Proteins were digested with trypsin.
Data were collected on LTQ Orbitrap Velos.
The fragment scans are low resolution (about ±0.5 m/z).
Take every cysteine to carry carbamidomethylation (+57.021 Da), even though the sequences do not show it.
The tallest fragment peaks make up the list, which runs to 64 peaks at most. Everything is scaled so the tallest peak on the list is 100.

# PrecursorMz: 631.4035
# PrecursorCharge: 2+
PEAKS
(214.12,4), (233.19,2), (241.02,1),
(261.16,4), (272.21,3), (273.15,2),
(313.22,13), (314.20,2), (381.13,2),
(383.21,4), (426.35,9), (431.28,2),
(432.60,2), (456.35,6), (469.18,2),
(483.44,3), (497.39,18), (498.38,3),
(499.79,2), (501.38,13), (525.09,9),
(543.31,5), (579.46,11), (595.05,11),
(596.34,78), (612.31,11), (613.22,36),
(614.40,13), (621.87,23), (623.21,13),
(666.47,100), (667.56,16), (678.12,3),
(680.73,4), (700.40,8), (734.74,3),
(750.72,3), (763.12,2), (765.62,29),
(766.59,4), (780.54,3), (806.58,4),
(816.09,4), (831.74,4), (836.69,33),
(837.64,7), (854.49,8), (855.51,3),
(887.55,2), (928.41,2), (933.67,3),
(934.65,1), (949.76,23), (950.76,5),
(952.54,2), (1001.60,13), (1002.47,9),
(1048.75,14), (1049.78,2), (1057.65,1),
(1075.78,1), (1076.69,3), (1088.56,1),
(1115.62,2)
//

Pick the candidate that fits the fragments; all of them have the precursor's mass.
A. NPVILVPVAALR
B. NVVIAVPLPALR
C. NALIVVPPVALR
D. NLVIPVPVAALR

Best fit: B
Number of matched b and y ions: 1 for A, 14 for B, 1 for C and 1 for D.

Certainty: very high
Peaks accounted for:
214.12 b2
313.22 b3
383.21 y7++
426.35 b4
456.35 y4
497.39 b5
498.38 b5 iso1
525.09 y10++
579.46 b6-NH3
596.34 b6
623.21 precursor-NH3++
666.47 y6
667.56 y6 iso1
765.62 y7
766.59 y7 iso1
806.58 b8
836.69 y8
837.64 y8 iso1
949.76 y9
950.76 y9 iso1
1048.75 y10
1049.78 y10 iso1